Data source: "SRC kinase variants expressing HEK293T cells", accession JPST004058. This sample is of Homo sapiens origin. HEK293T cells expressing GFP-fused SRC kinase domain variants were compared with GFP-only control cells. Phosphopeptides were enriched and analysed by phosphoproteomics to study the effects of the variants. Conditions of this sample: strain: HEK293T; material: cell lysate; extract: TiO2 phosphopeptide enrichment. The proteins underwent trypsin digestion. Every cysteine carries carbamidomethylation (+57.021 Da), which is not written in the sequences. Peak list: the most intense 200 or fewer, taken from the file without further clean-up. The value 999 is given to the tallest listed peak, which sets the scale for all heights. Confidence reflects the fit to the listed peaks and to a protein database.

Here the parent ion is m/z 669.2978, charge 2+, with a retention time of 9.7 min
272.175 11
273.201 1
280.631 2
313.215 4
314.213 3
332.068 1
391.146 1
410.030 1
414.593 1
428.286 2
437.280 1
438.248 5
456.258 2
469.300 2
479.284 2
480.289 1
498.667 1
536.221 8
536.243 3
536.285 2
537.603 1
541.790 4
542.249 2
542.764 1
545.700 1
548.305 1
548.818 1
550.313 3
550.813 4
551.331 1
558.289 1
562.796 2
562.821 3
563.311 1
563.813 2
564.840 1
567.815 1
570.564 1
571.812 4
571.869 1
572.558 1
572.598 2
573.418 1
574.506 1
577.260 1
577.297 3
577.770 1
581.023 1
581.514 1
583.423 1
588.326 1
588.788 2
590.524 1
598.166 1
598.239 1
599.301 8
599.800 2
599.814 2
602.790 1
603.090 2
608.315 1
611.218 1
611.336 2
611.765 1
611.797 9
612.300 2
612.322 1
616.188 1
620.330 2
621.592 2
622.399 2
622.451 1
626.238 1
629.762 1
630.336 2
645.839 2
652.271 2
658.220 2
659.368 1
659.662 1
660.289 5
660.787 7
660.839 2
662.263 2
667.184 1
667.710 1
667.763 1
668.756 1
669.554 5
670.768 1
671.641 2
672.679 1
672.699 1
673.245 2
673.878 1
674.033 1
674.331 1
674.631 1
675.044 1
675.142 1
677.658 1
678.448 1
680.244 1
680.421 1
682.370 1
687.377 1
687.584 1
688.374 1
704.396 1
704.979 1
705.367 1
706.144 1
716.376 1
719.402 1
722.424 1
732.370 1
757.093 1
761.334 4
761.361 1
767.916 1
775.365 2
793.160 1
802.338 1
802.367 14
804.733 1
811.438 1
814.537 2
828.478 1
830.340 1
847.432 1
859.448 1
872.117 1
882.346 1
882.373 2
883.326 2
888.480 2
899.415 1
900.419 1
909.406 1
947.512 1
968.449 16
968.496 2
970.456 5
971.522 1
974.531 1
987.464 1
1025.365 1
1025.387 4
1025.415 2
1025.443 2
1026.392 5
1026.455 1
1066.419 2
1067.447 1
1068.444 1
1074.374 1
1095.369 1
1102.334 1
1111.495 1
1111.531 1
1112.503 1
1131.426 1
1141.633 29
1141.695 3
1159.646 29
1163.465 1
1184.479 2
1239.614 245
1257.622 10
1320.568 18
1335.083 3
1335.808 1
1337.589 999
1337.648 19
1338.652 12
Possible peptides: {"RRPS(+79.97)PQPS(+79.97)PR": "60%", "anything else": "40%"}
Ion assignments:
- y2, 272.175
- y4, 536.221
- y6, 761.334
- y8, 1025.387
- b2, 313.215
- b4, 577.260
- b6, 802.367
- b7, 899.415
- b8, 1066.419
- b9, 1163.465
- y4-H3PO4, 438.248
- y7-H3PO4, 830.340
- y9-H3PO4^2, 542.249
- b4-H3PO4, 479.284
- b6-H3PO4, 704.396
- b8-H3PO4, 968.449
- p-H2O^2, 660.289
- p-NH3^2, 660.787
- p, 1337.589
- b4-H3PO4 isotope, 480.289
- b7 isotope, 900.419
- y8 isotope, 1026.392